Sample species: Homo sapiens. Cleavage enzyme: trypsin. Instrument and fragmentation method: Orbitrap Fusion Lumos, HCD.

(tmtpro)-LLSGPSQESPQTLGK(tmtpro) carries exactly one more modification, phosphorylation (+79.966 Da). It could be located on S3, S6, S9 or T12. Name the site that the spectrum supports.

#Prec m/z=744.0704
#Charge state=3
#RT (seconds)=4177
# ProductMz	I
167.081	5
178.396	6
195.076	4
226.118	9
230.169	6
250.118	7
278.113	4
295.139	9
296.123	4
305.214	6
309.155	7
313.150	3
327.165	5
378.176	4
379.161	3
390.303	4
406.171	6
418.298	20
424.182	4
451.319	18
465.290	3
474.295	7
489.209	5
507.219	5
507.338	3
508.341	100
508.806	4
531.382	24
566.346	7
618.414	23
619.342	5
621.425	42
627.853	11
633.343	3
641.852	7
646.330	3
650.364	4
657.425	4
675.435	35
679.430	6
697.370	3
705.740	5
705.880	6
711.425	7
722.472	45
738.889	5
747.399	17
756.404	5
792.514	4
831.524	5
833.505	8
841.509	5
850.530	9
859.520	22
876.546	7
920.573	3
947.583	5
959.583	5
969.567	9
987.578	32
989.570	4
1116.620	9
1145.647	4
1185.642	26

Answer: S9 ((tmtpro)-LLSGPSQES(ph)PQTLGK(tmtpro)). Compatible with b6 at 859.520, b7 at 987.578 and b8 at 1116.620: S9. Not compatible: S6. The fragment evidence, y6^2 at 474.295, y4 at 722.472 and y5 at 850.530, agrees with S9 but not with T12. Ion(s) b3 at 618.414, b4 at 675.435 and b7 at 987.578: match for S9, no match for S3.

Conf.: very high, 99%
Labelled peaks:
451.32 y1
508.34 y2
621.43 y3
722.47 y4
850.53 y5
947.58 y6
474.30 y6^2
418.30 b1
531.38 b2
618.41 b3
675.44 b4
859.52 b6
987.58 b7
1116.62 b8
833.51 y5-NH3
465.29 y6-H2O^2
508.81 y7-H3PO4^2
1145.65 y8-H3PO4
657.43 b4-H2O
841.51 b6-H2O
969.57 b7-H2O
1185.64 b9-H3PO4
390.30 a1
831.52 a6
959.58 a7
226.12 int. PQ
295.14 int. PSQ-H2O
309.16 int. PQT-H2O
313.15 int. PSQ
327.17 int. PQT
305.21 tag ion